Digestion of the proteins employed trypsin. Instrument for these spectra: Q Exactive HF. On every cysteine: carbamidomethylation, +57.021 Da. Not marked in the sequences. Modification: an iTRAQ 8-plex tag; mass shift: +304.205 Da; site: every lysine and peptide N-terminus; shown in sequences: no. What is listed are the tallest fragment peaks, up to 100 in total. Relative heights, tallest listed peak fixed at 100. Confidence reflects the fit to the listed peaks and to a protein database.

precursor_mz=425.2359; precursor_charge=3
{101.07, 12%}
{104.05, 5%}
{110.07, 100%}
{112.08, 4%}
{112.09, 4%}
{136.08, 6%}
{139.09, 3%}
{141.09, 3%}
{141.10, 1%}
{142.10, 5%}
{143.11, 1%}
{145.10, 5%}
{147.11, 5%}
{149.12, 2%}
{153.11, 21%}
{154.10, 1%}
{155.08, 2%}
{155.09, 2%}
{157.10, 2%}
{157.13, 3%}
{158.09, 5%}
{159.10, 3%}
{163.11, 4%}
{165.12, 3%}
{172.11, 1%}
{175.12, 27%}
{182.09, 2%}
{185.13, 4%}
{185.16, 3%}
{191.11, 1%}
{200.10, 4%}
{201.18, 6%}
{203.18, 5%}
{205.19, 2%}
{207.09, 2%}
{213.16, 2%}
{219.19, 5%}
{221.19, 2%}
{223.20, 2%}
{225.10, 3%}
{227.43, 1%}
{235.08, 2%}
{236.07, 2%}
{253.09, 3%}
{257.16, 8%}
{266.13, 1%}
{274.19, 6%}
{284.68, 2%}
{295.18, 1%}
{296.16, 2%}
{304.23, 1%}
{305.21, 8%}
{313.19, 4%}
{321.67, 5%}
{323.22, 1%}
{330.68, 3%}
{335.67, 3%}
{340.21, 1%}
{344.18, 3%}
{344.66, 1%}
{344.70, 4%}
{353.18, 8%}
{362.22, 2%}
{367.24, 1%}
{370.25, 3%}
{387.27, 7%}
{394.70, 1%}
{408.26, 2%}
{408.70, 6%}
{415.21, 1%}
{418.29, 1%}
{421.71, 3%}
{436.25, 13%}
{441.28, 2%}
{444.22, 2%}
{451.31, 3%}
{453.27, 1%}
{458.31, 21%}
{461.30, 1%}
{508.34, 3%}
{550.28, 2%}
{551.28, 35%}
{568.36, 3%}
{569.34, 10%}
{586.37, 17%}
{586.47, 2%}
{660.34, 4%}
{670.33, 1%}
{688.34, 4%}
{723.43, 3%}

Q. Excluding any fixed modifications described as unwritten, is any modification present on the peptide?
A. Yes. To be listed: deamidation on N2.

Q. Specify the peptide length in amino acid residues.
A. Length: 8 residues.

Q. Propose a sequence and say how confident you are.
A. MN[+0.9840]HQALVR [99%]

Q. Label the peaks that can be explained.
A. 101.07 Imm-Q; 104.05 Imm-M; 110.07 Imm-H; 112.09 Imm-R-NH3; 157.13 int(AL-CO); 158.09 y_1-NH3; 172.11 int(QA-CO); 175.12 y_1; 185.13 int(AL); 185.16 int(LV-CO); 200.10 int(QA); 213.16 int(LV); 225.10 int(N[+0.9840]H-CO); 253.09 int(N[+0.9840]H); 257.16 y_2-NH3; 266.13 int(HQ); 274.19 y_2; 313.19 int(QAL); 335.67 b_3-H2O++; 370.25 y_3-NH3; 387.27 y_3; 408.26 a_1; 408.70 b_4++; 436.25 b_1; 441.28 y_4-NH3; 444.22 b_5++; 458.31 y_4; 551.28 b_2; 569.34 y_5-NH3; 586.37 y_5; 660.34 a_3; 670.33 b_3-H2O; 688.34 b_3; 723.43 y_6

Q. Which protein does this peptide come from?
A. Golgi-resident adenosine 3',5'-bisphosphate 3'-phosphatase (BPNT2, A0A452ECI8), residues 341 to 348 (shared; other genes: 3).